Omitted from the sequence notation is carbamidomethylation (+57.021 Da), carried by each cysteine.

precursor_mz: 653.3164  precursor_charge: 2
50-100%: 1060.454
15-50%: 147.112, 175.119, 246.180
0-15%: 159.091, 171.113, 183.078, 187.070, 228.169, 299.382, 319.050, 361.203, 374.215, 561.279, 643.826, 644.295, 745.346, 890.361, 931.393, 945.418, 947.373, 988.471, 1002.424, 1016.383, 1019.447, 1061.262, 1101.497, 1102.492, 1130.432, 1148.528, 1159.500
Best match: LGSSERDAEDVK (confidence 90%)
Modifications: none; Formula: C52H88N16O23; Monoisotopic mass: 1304.6208 Da; Precursor error: -2.0 ppm; Explained intensity: 73%; Backbone bonds with an ion: 5 of 11; Taxon: Homo sapiens; Observed mass: 1304.618 Da
Labelled peaks:
  147.112 y1
  171.113 b2
  187.070 internal-DA
  228.169 y2-H2O
  246.180 y2
  361.203 y3
  561.279 y5
  745.346 b7
  945.418 b9
  1060.454 b10
  1159.500 b11

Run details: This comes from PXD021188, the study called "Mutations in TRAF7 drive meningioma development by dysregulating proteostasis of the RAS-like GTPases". The sample was sourced from Homo sapiens. The study asks how loss of the E3 ubiquitin ligase TRAF7, mutated in meningioma, rewires the proteome of primary meningeal cells. These shotgun proteome runs likely compare TRAF7 knockdown (shTRAF7) with GFP control knockdown (shGFP), in triplicate. Experimental condition: material: primary meningeal cells; extract: tryptic digest, total proteome. The protein sample was treated with trypsin for digestion. The mass spectrometer was Q Exactive HF.